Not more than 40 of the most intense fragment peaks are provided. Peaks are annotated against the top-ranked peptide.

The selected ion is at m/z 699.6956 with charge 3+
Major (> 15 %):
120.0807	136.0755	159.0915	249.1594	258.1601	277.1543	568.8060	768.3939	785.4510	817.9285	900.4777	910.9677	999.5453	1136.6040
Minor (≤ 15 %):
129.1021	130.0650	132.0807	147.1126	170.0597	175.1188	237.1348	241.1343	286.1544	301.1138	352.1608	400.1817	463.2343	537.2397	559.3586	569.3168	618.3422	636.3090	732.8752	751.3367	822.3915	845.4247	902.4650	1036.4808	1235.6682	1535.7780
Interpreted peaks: 136.0755 = immonium Y, 159.0915 = immonium W, 175.1188 = y1, 237.1348 = int. VH, 249.1594 = a2, 258.1601 = int. WV-CO, 277.1543 = b2, 286.1544 = int. WV, 301.1138 = int. AND, 352.1608 = int. DVH, 400.1817 = int. VAND, 463.2343 = b3, 559.3586 = y5, 568.8060 = y10^2+, 618.3422 = y11^2+, 732.8752 = y13^2+, 768.3939 = y14^2+, 785.4510 = y7, 817.9285 = y15^2+, 900.4777 = y8, 910.9677 = y16^2+, 999.5453 = y9, 1136.6040 = y10, 1235.6682 = y11, 1535.7780 = y14
Call: YLWVANDVHVDPETLGLR (firm)
Calculated mass: 2096.0691 Da | Mass error: -2.0 ppm | Precursor neutral mass: 2096.065 Da | Stretches of unproven order: Y1-L2, N6-D7, P12-E13, T14-L17

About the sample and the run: Proteins were subjected to digestion with trypsin. Spectra from Q Exactive HF, fragmentation method HCD.